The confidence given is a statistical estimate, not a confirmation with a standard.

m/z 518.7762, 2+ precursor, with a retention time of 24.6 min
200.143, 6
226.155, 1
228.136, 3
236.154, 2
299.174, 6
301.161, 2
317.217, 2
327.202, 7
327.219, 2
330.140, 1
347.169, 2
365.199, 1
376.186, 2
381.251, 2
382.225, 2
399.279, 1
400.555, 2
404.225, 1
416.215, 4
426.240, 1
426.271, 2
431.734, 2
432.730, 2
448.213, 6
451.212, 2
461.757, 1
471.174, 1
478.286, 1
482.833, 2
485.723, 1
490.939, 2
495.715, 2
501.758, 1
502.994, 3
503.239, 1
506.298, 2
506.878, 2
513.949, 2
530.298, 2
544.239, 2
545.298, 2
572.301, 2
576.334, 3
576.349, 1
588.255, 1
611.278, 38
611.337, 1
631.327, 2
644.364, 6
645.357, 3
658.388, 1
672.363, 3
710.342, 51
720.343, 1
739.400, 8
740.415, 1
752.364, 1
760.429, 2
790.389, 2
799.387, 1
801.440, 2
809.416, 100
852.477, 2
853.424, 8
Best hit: (cam)-GIVVYTGDR, probability 80%
Neutral mass: 1035.538 Da
Assigned peaks:
200.143, 6 = ?
226.155, 1 = ?
228.136, 3 = b2+
236.154, 2 = ?
299.174, 6 = ?
301.161, 2 = ?
317.217, 2 = ?
327.202, 7 = b3+
327.219, 2 = ?
330.140, 1 = y3-NH3+
347.169, 2 = y3+
365.199, 1 = ?
376.186, 2 = ?
381.251, 2 = ?
382.225, 2 = ?
399.279, 1 = ?
400.555, 2 = ?
404.225, 1 = ?
416.215, 4 = ?
426.240, 1 = ?
426.271, 2 = b4+
431.734, 2 = ?
432.730, 2 = ?
448.213, 6 = y4+
451.212, 2 = ?
461.757, 1 = y8++
471.174, 1 = ?
478.286, 1 = ?
482.833, 2 = ?
485.723, 1 = ?
490.939, 2 = ?
495.715, 2 = ?
501.758, 1 = ?
502.994, 3 = ?
503.239, 1 = ?
506.298, 2 = ?
506.878, 2 = ?
513.949, 2 = ?
530.298, 2 = ?
544.239, 2 = ?
545.298, 2 = ?
572.301, 2 = ?
576.334, 3 = ?
576.349, 1 = ?
588.255, 1 = ?
611.278, 38 = y5+
611.337, 1 = ?
631.327, 2 = ?
644.364, 6 = ?
645.357, 3 = ?
658.388, 1 = ?
672.363, 3 = b6-H2O+
710.342, 51 = y6+
720.343, 1 = ?
739.400, 8 = ?
740.415, 1 = ?
752.364, 1 = ?
760.429, 2 = ?
790.389, 2 = ?
799.387, 1 = ?
801.440, 2 = ?
809.416, 100 = y7+
852.477, 2 = ?
853.424, 8 = ?

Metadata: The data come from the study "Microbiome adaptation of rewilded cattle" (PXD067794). The sample derives from Bos taurus. The sample: material: feces; setting: rewilded free-ranging herd, forest and coastal foraging; extract: microbial cell protein, in-gel tryptic digest. Proteolytic enzyme: trypsin. MS/MS acquired on timsTOF Pro.